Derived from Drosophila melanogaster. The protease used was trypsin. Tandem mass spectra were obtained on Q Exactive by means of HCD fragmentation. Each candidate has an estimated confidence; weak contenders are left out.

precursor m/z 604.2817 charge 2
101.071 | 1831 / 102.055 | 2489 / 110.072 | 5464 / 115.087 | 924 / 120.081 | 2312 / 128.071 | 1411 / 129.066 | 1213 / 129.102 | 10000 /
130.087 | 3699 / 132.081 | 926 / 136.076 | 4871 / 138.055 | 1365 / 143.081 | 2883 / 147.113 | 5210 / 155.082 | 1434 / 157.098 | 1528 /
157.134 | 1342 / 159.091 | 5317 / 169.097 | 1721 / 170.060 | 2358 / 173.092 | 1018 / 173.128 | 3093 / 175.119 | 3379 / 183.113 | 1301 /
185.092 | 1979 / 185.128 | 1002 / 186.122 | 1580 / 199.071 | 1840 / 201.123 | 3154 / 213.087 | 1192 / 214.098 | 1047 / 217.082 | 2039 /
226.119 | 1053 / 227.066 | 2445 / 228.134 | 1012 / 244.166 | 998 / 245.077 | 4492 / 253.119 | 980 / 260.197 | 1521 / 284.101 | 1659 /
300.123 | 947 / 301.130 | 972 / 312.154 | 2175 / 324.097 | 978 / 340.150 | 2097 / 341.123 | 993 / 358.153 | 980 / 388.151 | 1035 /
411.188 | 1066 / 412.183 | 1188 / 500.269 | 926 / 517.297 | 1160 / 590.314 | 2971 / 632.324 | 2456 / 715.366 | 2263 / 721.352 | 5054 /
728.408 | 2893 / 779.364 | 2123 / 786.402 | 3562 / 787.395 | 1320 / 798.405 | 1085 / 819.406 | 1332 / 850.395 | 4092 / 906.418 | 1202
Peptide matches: {"EDIAM(+15.99)DQEIK": "99%"}
Precursor mass error: +4.2 ppm
Share of listed intensity explained: 38%
Bonds covered: 7 of 9
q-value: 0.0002
Source protein: RNA polymerase I subunit F (Polr1F, Q9VM72)
Organism: Drosophila melanogaster
Observed mass: 1206.549 Da
Ions assigned:
129.10: y1-H2O
147.11: y1
245.08: b2
850.40: y7
130.09: y1-NH3
786.40: y7-CH4SO
102.06: a1
632.32: y5
227.07: b2-H2O
715.37: y6-CH4SO
779.36: y6
340.15: b3-H2O
217.08: a2
101.07: imm Q
260.20: y2
517.30: y4
411.19: b4-H2O
500.27: y4-NH3